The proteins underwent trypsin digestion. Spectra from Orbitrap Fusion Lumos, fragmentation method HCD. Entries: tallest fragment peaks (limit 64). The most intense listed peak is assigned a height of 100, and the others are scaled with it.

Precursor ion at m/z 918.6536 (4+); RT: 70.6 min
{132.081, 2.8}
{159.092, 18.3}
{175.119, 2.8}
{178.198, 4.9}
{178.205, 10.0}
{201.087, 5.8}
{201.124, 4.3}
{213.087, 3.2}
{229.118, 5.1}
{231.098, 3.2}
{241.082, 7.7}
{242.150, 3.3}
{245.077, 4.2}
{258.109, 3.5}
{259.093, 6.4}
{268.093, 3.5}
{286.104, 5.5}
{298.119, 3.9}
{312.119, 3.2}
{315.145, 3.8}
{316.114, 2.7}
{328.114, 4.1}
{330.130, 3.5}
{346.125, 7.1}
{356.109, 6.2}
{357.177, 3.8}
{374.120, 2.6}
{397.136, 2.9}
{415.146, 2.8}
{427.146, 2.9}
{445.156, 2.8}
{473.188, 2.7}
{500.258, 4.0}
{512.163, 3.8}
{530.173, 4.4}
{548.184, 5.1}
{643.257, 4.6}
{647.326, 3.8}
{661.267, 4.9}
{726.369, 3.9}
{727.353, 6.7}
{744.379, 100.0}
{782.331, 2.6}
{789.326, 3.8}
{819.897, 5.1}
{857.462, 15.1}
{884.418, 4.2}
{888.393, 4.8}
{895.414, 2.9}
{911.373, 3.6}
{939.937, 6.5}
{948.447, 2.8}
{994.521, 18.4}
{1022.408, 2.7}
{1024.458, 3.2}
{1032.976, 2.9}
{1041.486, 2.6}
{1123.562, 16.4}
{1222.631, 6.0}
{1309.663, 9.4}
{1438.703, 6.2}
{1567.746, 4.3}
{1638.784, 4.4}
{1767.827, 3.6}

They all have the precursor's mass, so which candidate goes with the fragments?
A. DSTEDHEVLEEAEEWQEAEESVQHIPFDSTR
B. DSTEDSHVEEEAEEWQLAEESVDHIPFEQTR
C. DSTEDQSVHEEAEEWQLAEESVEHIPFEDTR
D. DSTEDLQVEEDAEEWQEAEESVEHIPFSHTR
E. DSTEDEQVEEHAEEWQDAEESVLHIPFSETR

Candidate D. Matched ions (b and y): 2 for A, 2 for B, 2 for C, 21 for D and 2 for E.

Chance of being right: 99%
Matched peaks: [(175.119, "y1"), (500.258, "y4"), (647.326, "y5"), (744.379, "y6"), (857.462, "y7"), (994.521, "y8"), (1123.562, "y9"), (1222.631, "y10"), (1309.663, "y11"), (1438.703, "y12"), (1567.746, "y13"), (1638.784, "y14"), (819.897, "y14²⁺"), (1767.827, "y15"), (884.418, "y15²⁺"), (948.447, "y16²⁺"), (1041.486, "y17²⁺"), (548.184, "b5"), (661.267, "b6"), (789.326, "b7"), (888.393, "b8"), (726.369, "y6-H2O"), (727.353, "y6-NH3"), (939.937, "y16-NH3²⁺"), (1032.976, "y17-NH3²⁺"), (286.104, "b3-H2O"), (415.146, "b4-H2O"), (530.173, "b5-H2O"), (643.257, "b6-H2O"), (201.087, "int AE"), (201.124, "int DL-CO"), (213.087, "int TE-H2O"), (229.118, "int DL"), (231.098, "int TE"), (241.082, "int EE-H2O"), (242.150, "int LQ"), (245.077, "int ED"), (258.109, "int QE"), (259.093, "int EE"), (312.119, "int AEE-H2O"), (315.145, "int WQ"), (316.114, "int EDA"), (328.114, "int TED-H2O"), (330.130, "int AEE"), (346.125, "int TED"), (356.109, "int EED-H2O"), (357.177, "int DLQ"), (374.120, "int EED"), (445.156, "int EEDA"), (473.188, "int VEED"), (159.092, "Imm-W")]